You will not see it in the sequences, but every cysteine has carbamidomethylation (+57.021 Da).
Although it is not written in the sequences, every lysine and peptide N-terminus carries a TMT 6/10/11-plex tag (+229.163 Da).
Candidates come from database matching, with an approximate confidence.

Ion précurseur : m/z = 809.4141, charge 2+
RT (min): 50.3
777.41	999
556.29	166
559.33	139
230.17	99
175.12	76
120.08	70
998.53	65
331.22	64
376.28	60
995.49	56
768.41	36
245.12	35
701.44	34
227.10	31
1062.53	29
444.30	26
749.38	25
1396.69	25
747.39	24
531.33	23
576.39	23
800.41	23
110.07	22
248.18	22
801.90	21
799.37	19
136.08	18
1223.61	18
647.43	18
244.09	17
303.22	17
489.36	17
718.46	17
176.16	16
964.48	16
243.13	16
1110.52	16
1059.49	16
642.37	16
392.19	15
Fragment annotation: y1 +R = 175.12, y4 +FFS = 556.29, y7 +AGD = 799.37, y9 +M[Oxidation]I = 1059.49, b1 +T = 331.22, b2 +L = 444.30, b3 +D = 559.33, b8 = 1062.53, y2-NH3 = 245.12, y3-NH3 = 392.19, y9-CH4SO = 995.49, y10-CH4SO = 1110.52, y11-CH4SO = 1223.61, b4-CH4SO = 642.37, b8-CH4SO = 998.53, a1 = 303.22, a3 = 531.33, prec-CH4SO^2 = 777.41, prec-H2O^2 = 800.41, internal AGD = 244.09, imm F = 120.08, tag ion = 230.17
Possible peptides: {"TLDM[Oxidation]IAGDFFSR": "confident"}
Mods: oxidation on M4
Elemental formula: C69[13C]4H113N16[15N]O22S
Precursor error: +4.0 ppm
Bond coverage: 6 of 11
Protein: Alpha-1,4 glucan phosphorylase (DQK91_00720, A0A6P1ZKK9)
Neutral mass: 1616.814 Da
Stretches of unproven order: M4-I5, A6-D8, F9-S11

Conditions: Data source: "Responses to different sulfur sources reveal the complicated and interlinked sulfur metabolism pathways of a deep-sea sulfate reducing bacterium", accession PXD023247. Sample species: Oceanidesulfovibrio marinus. Experimental condition: run type: fraction series; strain: CS1; material: cells. The peptides result from digestion with trypsin. Mass spectrometer: Q Exactive Plus. Fragmentation method: HCD.